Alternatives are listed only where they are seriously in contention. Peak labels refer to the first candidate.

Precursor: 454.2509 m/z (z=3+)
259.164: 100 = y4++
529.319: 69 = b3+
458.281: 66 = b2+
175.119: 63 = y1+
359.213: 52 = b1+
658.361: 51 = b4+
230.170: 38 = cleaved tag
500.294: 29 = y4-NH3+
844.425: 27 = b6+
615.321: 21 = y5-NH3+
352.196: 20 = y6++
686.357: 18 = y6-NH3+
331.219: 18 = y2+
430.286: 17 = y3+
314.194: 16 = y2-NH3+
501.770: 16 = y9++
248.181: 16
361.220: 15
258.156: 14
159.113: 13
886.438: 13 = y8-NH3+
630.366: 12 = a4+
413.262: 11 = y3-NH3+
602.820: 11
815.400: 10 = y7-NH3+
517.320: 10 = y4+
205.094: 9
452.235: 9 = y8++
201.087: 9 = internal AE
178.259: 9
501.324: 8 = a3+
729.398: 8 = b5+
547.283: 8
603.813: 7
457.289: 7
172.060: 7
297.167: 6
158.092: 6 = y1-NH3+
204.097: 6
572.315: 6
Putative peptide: [TMT6plex]-EVAEADSVRR [very strong]
Chemical formula: C53[13C]4H98N17[15N]O20 | Explained intensity: 84% | Bonds covered: 9 of 9 | Order taken from the database: none

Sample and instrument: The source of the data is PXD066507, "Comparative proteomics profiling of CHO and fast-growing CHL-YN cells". The sample derives from Cricetulus griseus. Sample details: tmt channels: CHO-K1-IgG cells, CHL-YN-IgG cells, lung tissue (triplicates); fraction: 12. Proteins were subjected to digestion with trypsin. Peptides were fragmented with HCD and the spectra were recorded on Orbitrap Fusion Lumos.